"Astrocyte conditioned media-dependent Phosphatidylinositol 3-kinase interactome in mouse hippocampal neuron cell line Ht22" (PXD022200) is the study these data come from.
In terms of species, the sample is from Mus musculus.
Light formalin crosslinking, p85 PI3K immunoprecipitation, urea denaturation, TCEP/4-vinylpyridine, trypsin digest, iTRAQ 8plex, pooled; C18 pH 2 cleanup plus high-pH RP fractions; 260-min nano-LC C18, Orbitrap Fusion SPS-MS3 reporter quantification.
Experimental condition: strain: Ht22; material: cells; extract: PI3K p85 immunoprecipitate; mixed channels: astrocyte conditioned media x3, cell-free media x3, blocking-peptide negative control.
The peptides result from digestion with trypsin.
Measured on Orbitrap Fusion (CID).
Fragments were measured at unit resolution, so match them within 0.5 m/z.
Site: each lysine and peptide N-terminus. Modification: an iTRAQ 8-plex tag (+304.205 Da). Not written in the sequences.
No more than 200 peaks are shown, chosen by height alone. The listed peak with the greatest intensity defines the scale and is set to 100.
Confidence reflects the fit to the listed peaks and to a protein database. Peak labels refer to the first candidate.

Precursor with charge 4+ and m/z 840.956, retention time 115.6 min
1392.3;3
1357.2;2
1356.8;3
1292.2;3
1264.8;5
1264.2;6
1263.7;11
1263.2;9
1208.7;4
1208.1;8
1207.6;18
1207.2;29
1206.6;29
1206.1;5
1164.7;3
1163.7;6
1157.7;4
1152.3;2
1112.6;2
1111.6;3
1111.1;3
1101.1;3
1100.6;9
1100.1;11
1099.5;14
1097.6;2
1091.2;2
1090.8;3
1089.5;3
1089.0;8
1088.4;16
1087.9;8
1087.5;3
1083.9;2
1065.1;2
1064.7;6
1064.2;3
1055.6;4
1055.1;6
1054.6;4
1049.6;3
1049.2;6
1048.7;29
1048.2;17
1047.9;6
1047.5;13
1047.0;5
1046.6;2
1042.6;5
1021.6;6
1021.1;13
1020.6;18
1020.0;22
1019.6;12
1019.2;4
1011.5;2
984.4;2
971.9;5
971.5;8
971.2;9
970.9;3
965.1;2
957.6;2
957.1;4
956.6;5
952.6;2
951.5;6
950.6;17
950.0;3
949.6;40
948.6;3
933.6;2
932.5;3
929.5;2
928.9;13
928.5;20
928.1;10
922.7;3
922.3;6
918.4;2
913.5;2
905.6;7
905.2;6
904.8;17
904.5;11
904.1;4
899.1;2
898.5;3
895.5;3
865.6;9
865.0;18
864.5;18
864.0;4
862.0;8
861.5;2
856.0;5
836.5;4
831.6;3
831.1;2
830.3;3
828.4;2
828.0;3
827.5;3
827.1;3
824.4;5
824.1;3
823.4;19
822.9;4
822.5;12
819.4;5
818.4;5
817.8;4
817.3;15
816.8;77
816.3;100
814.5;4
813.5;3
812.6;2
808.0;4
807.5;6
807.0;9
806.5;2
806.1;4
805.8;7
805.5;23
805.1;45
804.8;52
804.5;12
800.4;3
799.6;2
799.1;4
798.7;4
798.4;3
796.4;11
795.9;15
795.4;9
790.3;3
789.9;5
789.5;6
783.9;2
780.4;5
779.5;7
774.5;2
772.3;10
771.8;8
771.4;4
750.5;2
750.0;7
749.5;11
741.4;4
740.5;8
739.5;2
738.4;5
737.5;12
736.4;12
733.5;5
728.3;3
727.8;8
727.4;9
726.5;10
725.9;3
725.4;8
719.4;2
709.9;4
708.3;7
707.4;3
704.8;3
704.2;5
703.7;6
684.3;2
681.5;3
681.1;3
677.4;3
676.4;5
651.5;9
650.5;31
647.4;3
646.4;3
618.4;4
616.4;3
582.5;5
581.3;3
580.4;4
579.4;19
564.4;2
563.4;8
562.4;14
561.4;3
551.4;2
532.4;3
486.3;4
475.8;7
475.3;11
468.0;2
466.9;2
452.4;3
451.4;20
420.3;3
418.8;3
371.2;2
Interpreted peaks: 451.4 [y(1)], 579.4 [y(2)], 650.5 [y(3)], 779.5 [y(4)], 836.5 [y(5)], 949.6 [y(6)], 475.3 [y(6)++], 1048.7 [y(7)], 1163.7 [y(8)], 420.3 [b(1)], 737.5 [b(4)], 749.5 [b(8)++], 807.0 [b(9)++], 864.5 [b(10)++], 1020.6 [b(13)++], 1099.5 [b(15)++], 1206.6 [b(17)++], 1263.2 [b(18)++], 562.4 [y(2)-NH3], 452.4 [y(1) isotope], 580.4 [y(2) isotope], 651.5 [y(3) isotope], 738.4 [b(4) isotope], 780.4 [y(4) isotope], 1164.7 [y(8) isotope]
Call: N(deam)GFIQSLKDDPSQSAN(deam)VLGEAQK - 45% or N(deam)GFIQSLKDDPSQ(deam)SANVLGEAQK - 30% or NGFIQ(deam)SLKDDPSQSAN(deam)VLGEAQK - 10% or NGFIQ(deam)SLKDDPSQ(deam)SANVLGEAQK - 5%
Protein match: Immunoglobulin G-binding protein A (spa, P38507); Protein positions: 62-84; Organism: Staphylococcus aureus